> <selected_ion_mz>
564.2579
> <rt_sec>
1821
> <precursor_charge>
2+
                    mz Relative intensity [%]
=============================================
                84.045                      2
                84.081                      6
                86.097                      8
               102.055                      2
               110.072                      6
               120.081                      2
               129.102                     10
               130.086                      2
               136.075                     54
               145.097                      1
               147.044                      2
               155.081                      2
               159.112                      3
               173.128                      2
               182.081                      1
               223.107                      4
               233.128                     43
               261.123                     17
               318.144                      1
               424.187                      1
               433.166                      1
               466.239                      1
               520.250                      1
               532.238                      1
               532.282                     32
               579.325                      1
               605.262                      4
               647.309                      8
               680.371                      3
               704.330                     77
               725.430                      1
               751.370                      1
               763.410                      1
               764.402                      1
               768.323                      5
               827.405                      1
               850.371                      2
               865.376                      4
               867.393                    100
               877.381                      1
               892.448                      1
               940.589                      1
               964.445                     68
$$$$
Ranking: {"YPYGDGNRSV": 0.99}
Modifications: none; Molecular formula: C49H70N14O17; Monoisotopic mass: 1126.5043 Da; Error: -2.7 ppm; Intensity explained: 83%; From protein: BAG family molecular chaperone regulator 4 (BAG4, O95429); Organism: Homo sapiens; Observed mass: 1126.501 Da; Residues the ladder does not order: G6-V10
Peak assignments: 532.282 [y5]; 647.309 [y6]; 704.330 [y7]; 867.393 [y8]; 964.445 [y9]; 261.123 [b2]; 424.187 [b3]; 850.371 [y8-NH3]; 233.128 [a2]; 318.144 [int(PYG)]; 136.075 [imm(Y)]

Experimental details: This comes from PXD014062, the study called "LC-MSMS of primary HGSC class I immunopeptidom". The sample originates from Homo sapiens. The sample: material: ovarian tumor tissue; clinical group: high-grade serous ovarian carcinoma; extract: MHC class I immunoprecipitated peptides (W6/32). The peptides went into the measurement without being digested by a protease. Instrument = Q Exactive HF.